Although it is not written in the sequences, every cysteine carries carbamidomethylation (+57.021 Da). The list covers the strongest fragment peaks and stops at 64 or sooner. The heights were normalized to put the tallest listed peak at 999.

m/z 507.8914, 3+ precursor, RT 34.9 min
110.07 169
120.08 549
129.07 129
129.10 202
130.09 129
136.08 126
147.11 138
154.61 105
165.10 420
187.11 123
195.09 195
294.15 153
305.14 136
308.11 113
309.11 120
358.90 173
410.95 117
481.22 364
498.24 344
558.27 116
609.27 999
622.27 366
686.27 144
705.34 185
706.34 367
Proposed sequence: HGQTGQVQNM(ox)MM(ox)K
Match probability: 0.60
Competing matches: HGQTGQVQNMM(ox)M(ox)K - 0.25; HGQTGQVQNM(ox)M(ox)MK - 0.10
Neutral mass: 1520.652 Da
Identified fragments (best match):
110.07 169 immonium H
120.08 549 unassigned
129.07 129 unassigned
129.10 202 y1-H2O
130.09 129 y1-NH3
136.08 126 unassigned
147.11 138 y1
154.61 105 unassigned
165.10 420 unassigned
187.11 123 unassigned
195.09 195 b2
294.15 153 y2
305.14 136 b6++
308.11 113 unassigned
309.11 120 unassigned
358.90 173 unassigned
410.95 117 unassigned
481.22 364 b5
498.24 344 unassigned
558.27 116 unassigned
609.27 999 b6
622.27 366 y5-CH4SO
686.27 144 y5
705.34 185 unassigned
706.34 367 unassigned

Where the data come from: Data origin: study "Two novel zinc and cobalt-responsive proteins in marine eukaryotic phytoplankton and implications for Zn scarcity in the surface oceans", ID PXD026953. The sample: organism: Thalassiosira pseudonana; strain: CCMP1335; material: whole cells; treatment: zinc added (no cobalt); time: log phase; medium: EDTA-buffered trace metal seawater medium. Protease used: trypsin. Which instrument? Q Exactive.